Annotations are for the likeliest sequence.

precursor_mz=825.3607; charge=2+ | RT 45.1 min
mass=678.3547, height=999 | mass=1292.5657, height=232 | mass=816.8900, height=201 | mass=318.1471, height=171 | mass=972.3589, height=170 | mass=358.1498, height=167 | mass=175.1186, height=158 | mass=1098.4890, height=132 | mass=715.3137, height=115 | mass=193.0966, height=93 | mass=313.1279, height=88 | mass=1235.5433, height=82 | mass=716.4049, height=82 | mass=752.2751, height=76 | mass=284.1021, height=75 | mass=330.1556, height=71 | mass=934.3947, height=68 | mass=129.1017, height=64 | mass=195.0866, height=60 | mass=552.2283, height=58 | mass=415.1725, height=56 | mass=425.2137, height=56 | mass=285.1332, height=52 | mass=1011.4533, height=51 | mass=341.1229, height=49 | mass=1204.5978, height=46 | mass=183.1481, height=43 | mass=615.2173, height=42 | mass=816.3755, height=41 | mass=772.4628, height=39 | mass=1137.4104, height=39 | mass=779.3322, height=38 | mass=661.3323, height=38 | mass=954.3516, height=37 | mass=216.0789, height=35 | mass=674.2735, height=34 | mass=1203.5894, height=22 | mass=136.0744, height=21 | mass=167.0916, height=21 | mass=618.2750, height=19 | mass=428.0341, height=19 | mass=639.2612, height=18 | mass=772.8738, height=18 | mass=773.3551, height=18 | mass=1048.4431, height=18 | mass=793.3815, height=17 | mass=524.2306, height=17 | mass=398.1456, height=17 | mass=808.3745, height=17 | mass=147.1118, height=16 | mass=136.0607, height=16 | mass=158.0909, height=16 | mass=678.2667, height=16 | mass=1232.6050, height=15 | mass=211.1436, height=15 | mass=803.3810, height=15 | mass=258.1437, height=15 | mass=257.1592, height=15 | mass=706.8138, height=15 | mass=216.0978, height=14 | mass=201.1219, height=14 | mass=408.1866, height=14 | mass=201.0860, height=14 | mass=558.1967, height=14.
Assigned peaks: y1+ = 175.1186, y3+ = 425.2137, y6+ = 678.3547, y7+ = 793.3815, y9+ = 1011.4533, y10+ = 1098.4890, y11+ = 1235.5433, y11++ = 618.2750, y12+ = 1292.5657, y13++ = 715.3137, b2+ = 358.1498, b3+ = 415.1725, b4+ = 552.2283, b5+ = 639.2612, b8+ = 972.3589, y1-NH3+ = 158.0909, y3-NH3+ = 408.1866, y6-NH3+ = 661.3323, b8-H2O+ = 954.3516, a1+ = 193.0966, a2+ = 330.1556, int(HG-CO) = 167.0916, int(HG) = 195.0866, imm Y = 136.0744
Peptide: [Carbamidomethyl]-YHGHSMSDPGVSYR
Estimated confidence: 85%
Close rivals: something else (15%)
Modifications: carbamidomethylation on the N-terminus | Calculated monoisotopic mass: 1648.7052 Da | Precursor mass error: +1.0 ppm | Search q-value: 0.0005 | Source protein: Pyruvate dehydrogenase E1 component subunit alpha, somatic form, mitochondrial (Pdha1, P35486) | Position in protein: 289-302 | Measured neutral mass: 1648.707 Da | Order taken from the database: M6-S7, P9-V11, S12-Y13

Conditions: The sample analysed here came from Mus musculus. The sample: genotype: wild type. Proteins were subjected to digestion with trypsin. The peptide ions were fragmented by HCD; the mass spectrometer was Q Exactive Plus.